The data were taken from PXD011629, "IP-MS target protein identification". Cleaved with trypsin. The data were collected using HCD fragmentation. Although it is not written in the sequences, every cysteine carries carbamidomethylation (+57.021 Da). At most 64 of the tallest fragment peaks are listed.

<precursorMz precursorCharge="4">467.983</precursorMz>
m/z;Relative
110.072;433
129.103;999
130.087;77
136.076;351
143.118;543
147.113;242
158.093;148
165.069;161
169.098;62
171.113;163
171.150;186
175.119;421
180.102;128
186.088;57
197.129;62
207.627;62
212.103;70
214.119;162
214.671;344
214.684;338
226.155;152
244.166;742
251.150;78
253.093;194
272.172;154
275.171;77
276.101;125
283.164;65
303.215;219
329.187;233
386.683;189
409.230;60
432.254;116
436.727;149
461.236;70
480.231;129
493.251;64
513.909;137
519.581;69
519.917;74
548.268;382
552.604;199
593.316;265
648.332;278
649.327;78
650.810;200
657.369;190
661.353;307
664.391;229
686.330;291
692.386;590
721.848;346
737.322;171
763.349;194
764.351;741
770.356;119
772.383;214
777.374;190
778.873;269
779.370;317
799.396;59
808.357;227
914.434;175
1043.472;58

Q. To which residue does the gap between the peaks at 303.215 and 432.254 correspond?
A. The interval measures 129.039 and matches glutamate (E), residue mass 129.043.

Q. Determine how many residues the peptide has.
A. A total of 17 residues.

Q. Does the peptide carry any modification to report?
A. Negative.

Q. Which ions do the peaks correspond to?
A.
  175.119 y1+ +R
  303.215 y2+ +K
  432.254 y3+ +E
  648.332 y5+ +TD
  777.374 y6+ +E
  914.434 y7+ +H
  1043.472 y8+ +E
  650.810 y10++ +KE
  686.330 y11++ +A
  721.848 y12++ +A
  778.873 y13++ +N
  519.581 y13+++
  552.604 y14+++ +V
  214.119 b3+ +GGV
  158.093 y1-NH3+
  207.627 y3-H2O++
  770.356 y13-NH3++
  110.072 immonium H
  519.917 y13+++ iso1
  779.370 y13++ iso1

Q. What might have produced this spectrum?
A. GGVVNAAKEEHETDEKR - 99%

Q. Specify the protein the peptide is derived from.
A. U2 snRNP-associated SURP motif-containing protein (U2SURP, O15042, Homo sapiens), residues 138 to 154.

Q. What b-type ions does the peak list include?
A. b3.